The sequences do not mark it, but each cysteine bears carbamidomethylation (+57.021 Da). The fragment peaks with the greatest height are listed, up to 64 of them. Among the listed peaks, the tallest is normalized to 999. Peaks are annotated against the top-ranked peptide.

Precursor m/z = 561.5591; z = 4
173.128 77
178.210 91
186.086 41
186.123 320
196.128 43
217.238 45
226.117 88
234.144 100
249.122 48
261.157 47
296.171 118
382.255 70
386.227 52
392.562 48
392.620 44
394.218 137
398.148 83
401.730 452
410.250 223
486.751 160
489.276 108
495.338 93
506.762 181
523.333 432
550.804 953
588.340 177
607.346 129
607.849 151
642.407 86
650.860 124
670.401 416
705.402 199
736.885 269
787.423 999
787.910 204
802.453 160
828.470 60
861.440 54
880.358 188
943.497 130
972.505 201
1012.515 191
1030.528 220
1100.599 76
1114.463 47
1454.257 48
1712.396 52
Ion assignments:
234.144 y(2)+
787.423 y(9)+
394.218 y(9)++
1100.599 y(13)+
550.804 y(13)++
607.346 y(14)++
650.860 y(15)++
736.885 y(17)++
410.250 b(4)+
523.333 b(5)+
670.401 b(6)+
386.227 b(7)++
828.470 b(8)+
943.497 b(9)+
1030.528 b(10)+
1012.515 b(10)-H2O+
506.762 b(10)-H2O++
382.255 a(4)+
495.338 a(5)+
642.407 a(6)+
186.086 internal-GAG
186.123 internal-GK
249.122 internal-FT
261.157 internal-LF
607.849 y(14)++ M+1
First choice: RPGVLFTGDSLGAGKPASGAGISK
Est. probability: 0.90
Other candidates: n/a
Modifications: none
Explained intensity: 67%
Source protein: Geranylgeranyl reductase (MSMEI_0998, I7G7T9)
Location: 284-307
Species: Mycolicibacterium smegmatis
Precursor neutral mass: 2242.207 Da

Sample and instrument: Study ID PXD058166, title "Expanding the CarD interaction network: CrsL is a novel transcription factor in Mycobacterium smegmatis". The sample was prepared from Mycolicibacterium smegmatis. Sample conditions: material: cells; genotype: wild type (untagged); time: stationary phase (24 h); medium: Middlebrook 7H9 with 0.2% glycerol and 0.05% Tween 80; extract: anti-FLAG immunoprecipitation eluate. Enzyme used for proteolysis: trypsin. Recorded with HCD fragmentation (instrument: Orbitrap Fusion Lumos).